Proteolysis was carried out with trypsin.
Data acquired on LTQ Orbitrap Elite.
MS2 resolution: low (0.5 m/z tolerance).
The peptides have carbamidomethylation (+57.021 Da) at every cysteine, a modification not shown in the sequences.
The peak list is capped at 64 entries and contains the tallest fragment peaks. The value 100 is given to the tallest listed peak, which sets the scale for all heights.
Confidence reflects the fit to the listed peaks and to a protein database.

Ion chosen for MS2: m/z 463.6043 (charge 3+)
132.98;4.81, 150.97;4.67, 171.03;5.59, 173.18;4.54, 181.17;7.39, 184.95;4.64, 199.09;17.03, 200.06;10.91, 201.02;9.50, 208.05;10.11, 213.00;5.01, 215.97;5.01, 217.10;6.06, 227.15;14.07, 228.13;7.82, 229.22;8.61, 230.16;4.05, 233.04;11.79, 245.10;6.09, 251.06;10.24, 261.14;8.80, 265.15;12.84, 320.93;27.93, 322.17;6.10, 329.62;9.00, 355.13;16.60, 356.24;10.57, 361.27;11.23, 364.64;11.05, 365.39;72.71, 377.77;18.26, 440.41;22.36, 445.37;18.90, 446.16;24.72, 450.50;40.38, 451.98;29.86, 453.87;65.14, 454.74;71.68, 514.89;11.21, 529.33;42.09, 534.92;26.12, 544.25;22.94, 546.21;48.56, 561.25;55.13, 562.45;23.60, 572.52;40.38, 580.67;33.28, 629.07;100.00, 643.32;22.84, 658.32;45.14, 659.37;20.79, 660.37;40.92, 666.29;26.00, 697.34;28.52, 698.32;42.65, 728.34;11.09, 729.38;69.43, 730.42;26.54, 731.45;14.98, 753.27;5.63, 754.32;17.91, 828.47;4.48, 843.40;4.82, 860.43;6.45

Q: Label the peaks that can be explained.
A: [(150.97, "y(1) +K(+4)"), (208.05, "y(2) +G"), (529.33, "y(5) +AHL"), (265.15, "y(5)++"), (658.32, "y(6) +E"), (329.62, "y(6)++"), (729.38, "y(7) +A"), (365.39, "y(7)++"), (828.47, "y(8) +V"), (450.50, "y(9)++ +A"), (514.89, "y(10)++ +E"), (572.52, "y(11)++ +D"), (629.07, "y(12)++ +L"), (361.27, "b(3) +K(+4)LD"), (181.17, "b(3)++"), (561.25, "b(5) +EA"), (660.37, "b(6) +V"), (860.43, "b(8) +AE"), (534.92, "b(10)++ +AH"), (132.98, "y(1)-H2O"), (544.25, "b(5)-NH3"), (643.32, "b(6)-NH3"), (843.40, "b(8)-NH3"), (659.37, "y(6) M+1"), (730.42, "y(7) M+1")]

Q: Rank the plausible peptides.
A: K(+4)LDEAVAEAHLGK(+4), 0.99

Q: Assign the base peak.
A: m/z 629.07 is y(12)++: the last 12 residues (LDEAVAEAHLGK), charge 2+.

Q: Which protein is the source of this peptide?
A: Adenosylhomocysteinase (AHCY, P23526), residues 389 to 401.

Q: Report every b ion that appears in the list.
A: b3, b5, b6, b8 and b10.

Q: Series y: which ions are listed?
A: y1, y2, y5, y6, y7, y8, y9, y10, y11 and y12.